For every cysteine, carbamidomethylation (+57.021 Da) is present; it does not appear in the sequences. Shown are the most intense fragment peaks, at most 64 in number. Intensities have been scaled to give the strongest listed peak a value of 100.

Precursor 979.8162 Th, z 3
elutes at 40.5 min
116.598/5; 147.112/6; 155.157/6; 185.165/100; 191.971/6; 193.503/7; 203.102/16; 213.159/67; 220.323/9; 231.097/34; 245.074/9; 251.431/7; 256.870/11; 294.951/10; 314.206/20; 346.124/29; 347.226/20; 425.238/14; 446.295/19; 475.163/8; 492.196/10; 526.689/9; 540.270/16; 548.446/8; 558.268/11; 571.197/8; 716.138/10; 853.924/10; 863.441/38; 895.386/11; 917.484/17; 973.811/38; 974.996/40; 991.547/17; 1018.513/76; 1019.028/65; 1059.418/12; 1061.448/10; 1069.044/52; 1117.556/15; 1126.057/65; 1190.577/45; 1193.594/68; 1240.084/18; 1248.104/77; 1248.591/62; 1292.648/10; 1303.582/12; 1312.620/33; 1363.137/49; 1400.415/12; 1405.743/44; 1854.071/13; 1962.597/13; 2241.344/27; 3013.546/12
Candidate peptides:
1) VLTEDENTSDSDIILVSDKSNTDVSLK (confidence 99%)
Modified residues: none | Matched intensity: 73% | Cleavages seen: 17 of 26 | Protein match: MORC family CW-type zinc finger protein 1 (MORC1, Q86VD1) | Position in protein: 715-741 | Protein's organism: Homo sapiens | Neutral mass: 2936.427 Da
Assignments: y_1 = 147.112 | a_2 = 185.165 | int(TE-CO) = 203.102 | b_2 = 213.159 | int(TE) = 231.097 | int(ED) = 245.074 | b_3 = 314.206 | int(TED) = 346.124 | y_3 = 347.226 | b_4-H2O = 425.238 | y_4 = 446.295 | int(TEDE) = 475.163 | b_5-H2O = 540.270 | b_5 = 558.268 | y_8 = 863.441 | y_17++ = 917.484 | precursor-H2O+++ = 973.811 | y_18++ = 974.996 | y_9 = 991.547 | y_19++ = 1018.513 | y_20++ = 1069.044 | y_21-NH3++ = 1117.556 | y_21++ = 1126.057 | y_22++ = 1190.577 | y_11 = 1193.594 | y_23++ = 1248.104 | y_12 = 1292.648 | y_24++ = 1312.620 | y_25++ = 1363.137 | y_13 = 1405.743

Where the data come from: The material is from Homo sapiens. Protease used: trypsin. Which fragmentation method? HCD.